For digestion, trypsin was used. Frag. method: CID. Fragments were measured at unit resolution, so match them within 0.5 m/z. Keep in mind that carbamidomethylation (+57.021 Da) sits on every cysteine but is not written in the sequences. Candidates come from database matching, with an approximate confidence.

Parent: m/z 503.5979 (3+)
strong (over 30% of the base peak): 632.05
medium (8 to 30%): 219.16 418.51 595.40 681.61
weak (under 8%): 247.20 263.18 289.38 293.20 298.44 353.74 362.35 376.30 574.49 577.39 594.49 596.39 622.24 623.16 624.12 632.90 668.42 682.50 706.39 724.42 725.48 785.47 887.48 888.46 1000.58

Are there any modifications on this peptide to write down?
None.

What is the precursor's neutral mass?
Taking the proton mass 1.00728 off the m/z and then multiplying by 3 gives 1507.772 Da.

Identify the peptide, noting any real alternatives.
FVDFLYEPTLHK [99%]

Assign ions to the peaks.
595.40 = y5, 298.44 = y5++, 724.42 = y6, 887.48 = y7, 1000.58 = y8, 574.49 = y9++, 632.05 = y10++, 681.61 = y11++, 247.20 = b2, 622.24 = b5, 785.47 = b6, 219.16 = a2, 596.39 = y5 M+1, 725.48 = y6 M+1, 888.46 = y7 M+1